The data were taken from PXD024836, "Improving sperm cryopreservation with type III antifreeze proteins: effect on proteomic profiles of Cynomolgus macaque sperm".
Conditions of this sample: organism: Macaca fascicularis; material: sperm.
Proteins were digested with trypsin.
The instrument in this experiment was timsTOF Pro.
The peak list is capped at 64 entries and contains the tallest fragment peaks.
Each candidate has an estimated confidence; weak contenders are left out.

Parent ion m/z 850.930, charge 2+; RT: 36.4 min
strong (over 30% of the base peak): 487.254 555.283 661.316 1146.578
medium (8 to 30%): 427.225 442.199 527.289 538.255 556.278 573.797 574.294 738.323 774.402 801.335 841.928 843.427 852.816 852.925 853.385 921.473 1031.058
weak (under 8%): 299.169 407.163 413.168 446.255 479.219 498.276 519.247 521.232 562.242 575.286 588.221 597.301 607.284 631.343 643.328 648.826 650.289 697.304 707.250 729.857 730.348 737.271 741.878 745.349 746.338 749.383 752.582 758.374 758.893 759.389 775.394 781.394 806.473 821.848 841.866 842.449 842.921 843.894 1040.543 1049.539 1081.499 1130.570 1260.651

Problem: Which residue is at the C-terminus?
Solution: Arginine, R.

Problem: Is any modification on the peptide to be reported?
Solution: Negative.

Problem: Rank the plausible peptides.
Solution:
* GQQQLPQFLSSPSQR, 0.99

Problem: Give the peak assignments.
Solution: 487.254 -> y4, 574.294 -> y5, 661.316 -> y6, 774.402 -> y7, 921.473 -> y8, 1049.539 -> y9, 1146.578 -> y10, 573.797 -> y10 2+, 442.199 -> b4, 555.283 -> b5, 1040.543 -> b9, 556.278 -> y5-H2O, 749.383 -> y13-H2O 2+, 538.255 -> b5-NH3, 527.289 -> a5, 841.928 -> prec-H2O 2+

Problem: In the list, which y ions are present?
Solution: y4, y5, y6, y7, y8, y9 and y10.